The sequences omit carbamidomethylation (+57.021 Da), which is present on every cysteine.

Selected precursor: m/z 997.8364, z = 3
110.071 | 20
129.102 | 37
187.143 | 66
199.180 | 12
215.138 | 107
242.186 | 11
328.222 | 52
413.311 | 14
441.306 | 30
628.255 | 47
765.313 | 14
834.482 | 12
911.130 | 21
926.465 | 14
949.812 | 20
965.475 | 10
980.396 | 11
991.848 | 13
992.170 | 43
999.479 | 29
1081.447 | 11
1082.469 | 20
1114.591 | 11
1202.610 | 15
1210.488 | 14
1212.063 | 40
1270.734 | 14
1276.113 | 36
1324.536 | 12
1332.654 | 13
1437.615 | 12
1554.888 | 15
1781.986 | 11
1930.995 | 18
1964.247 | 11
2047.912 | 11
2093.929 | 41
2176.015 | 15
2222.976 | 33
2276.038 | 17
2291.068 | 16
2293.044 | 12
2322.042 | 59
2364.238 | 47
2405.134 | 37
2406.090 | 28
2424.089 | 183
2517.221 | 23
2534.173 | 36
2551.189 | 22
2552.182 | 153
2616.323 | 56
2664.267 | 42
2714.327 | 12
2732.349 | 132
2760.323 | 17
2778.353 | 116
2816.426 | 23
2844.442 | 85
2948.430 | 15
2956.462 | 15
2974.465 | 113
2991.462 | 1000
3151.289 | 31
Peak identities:
  628.26 y(5)
  765.31 y(6)
  980.40 y(8)
  1081.45 y(9)
  1210.49 y(10)
  1324.54 y(11)
  1437.62 y(12)
  2093.93 y(18)
  2222.98 y(19)
  2322.04 y(20)
  1212.06 y(21)^2+
  2551.19 y(22)
  1276.11 y(22)^2+
  2664.27 y(23)
  1332.65 y(23)^2+
  926.47 y(24)^3+
  215.14 b(2)
  328.22 b(3)
  441.31 b(4)
  1270.73 b(11)
  1554.89 b(14)
  834.48 b(15)^2+
  1781.99 b(16)
  2364.24 b(21)
  2616.32 b(23)
  2844.44 b(25)
  2406.09 y(21)-17
  2534.17 y(22)-17
  2760.32 y(24)-17
  2714.33 b(24)-17
  187.14 a(2)
  413.31 a(4)
  2816.43 a(25)
  992.17 p-17^3+
  2991.46 p
  110.07 Imm-H
Candidate: TLLIKTVETRDGQVINETSQHHDDLE 99%
PTMs: none
Formula: C126H207N37O47
Calculated monoisotopic mass: 2990.4945 Da
Mass error: -2.4 ppm
Matched intensity: 65%
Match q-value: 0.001
Taxon: Homo sapiens
Neutral mass: 2990.487 Da

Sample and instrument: The sample is from Homo sapiens. The peptides result from digestion with trypsin. Instrument = Q Exactive. Processing: isotope clusters collapsed and converted to charge 1; other peaks left as measured.